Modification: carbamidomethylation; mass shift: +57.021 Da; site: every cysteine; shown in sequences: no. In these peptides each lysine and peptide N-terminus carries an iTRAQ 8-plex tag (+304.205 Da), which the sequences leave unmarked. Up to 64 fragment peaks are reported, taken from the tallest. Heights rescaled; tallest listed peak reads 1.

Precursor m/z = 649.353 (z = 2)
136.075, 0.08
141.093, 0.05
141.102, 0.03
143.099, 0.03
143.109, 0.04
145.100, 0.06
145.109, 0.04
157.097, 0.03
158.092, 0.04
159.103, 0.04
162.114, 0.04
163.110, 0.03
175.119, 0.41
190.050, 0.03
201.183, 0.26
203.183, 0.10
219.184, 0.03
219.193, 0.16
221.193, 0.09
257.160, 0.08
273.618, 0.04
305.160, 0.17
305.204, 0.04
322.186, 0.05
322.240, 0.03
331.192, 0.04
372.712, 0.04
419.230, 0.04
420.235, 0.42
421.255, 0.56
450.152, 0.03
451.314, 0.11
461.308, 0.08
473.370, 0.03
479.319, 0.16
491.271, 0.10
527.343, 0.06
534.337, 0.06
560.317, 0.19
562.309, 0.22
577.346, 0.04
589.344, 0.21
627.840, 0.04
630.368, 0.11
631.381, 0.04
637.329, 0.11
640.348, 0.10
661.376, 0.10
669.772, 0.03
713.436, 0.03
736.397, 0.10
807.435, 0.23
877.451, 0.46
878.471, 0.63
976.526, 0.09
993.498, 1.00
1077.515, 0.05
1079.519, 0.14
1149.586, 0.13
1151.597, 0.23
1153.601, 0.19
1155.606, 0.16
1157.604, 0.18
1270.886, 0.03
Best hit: DAAVTDVFR
How sure: 0.99
PTMs: only the fixed ones
Calculated monoisotopic mass: 1296.6981 Da
Measured neutral mass: 1296.691 Da
Peak annotations:
158.09 → y1-NH3
175.12 → y1
305.16 → y2-NH3
322.19 → y2
420.24 → b1
421.26 → y3
491.27 → b2
562.31 → b3
637.33 → y5
640.35 → precursor-H2O++
661.38 → b4
736.40 → y6
807.44 → y7
877.45 → b6
878.47 → y8
976.53 → b7

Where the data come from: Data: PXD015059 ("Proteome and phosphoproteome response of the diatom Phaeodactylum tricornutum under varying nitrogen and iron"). The specimen is from Phaeodactylum tricornutum. Sample details: material: cells; fraction: fraction 4. Instrument = LTQ Orbitrap Velos.